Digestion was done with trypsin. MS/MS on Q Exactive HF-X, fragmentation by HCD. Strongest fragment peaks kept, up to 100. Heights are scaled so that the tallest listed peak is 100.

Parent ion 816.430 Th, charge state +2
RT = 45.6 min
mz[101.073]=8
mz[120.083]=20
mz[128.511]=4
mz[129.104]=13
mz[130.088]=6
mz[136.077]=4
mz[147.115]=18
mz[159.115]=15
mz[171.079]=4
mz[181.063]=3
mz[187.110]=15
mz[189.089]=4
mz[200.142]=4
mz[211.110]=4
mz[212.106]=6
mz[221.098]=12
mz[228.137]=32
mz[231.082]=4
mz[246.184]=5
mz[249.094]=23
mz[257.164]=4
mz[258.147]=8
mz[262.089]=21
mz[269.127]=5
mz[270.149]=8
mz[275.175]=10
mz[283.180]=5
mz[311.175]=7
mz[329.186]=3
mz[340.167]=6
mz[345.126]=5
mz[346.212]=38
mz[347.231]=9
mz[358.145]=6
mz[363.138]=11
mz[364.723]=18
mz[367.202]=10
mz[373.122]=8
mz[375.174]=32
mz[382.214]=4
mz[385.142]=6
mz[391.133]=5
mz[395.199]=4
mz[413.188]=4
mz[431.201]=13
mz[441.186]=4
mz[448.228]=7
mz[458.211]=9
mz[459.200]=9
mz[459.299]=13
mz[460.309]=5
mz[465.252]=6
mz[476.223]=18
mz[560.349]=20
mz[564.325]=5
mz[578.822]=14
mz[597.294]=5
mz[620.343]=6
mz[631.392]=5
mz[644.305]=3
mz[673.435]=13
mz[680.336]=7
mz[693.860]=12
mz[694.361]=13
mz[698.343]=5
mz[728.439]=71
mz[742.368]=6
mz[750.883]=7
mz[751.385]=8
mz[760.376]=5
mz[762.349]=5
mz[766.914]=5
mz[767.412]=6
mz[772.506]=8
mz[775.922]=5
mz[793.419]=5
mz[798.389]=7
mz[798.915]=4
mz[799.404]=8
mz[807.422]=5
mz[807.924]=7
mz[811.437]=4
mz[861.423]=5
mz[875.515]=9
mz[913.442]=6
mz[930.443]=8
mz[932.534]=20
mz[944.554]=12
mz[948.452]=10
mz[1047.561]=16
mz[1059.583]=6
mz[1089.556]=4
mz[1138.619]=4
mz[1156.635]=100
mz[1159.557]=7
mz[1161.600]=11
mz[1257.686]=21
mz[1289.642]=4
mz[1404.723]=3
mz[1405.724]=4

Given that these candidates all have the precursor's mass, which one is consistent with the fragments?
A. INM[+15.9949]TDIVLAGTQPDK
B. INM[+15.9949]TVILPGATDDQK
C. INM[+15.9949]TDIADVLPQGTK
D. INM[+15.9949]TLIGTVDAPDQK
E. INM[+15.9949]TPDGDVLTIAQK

Which one? E, INM[+15.9949]TPDGDVLTIAQK. How many b and y ions match? 8 for A, 9 for B, 8 for C, 10 for D and 16 for E.

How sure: secure
Fragment ions: 101.073 immonium Q, 129.104 y1-H2O, 130.088 y1-NH3, 147.115 y1, 200.142 a2, 211.110 b2-NH3, 221.098 M[+15.9949]T-CO internal, 228.137 b2, 231.082 M[+15.9949]T-H2O internal, 249.094 M[+15.9949]T internal, 257.164 y2-H2O, 258.147 y2-NH3, 262.089 NM[+15.9949] internal, 275.175 y2, 311.175 b3-CH4SO, 329.186 y3-NH3, 345.126 NM[+15.9949]T-H2O internal, 346.212 y3, 358.145 b3-NH3, 363.138 NM[+15.9949]T internal, 375.174 b3, 385.142 PDGD internal, 448.228 a4, 458.211 b4-H2O, 459.200 b4-NH3, 459.299 y4, 476.223 b4, 560.349 y5, 578.822 y11++, 597.294 PDGDVL internal, 620.343 y12-H2O++, 673.435 y6, 693.860 y13-H2O++, 694.361 y13-H2O++ 13C, 750.883 y14-H2O++, 751.385 y14-H2O++ 13C, 772.506 y7, 807.422 prec-H2O++, 807.924 prec-NH3++, 944.554 y9, 1059.583 y10, 1138.619 y11-H2O, 1156.635 y11, 1257.686 y12, 1404.723 y13, 1405.724 y13 13C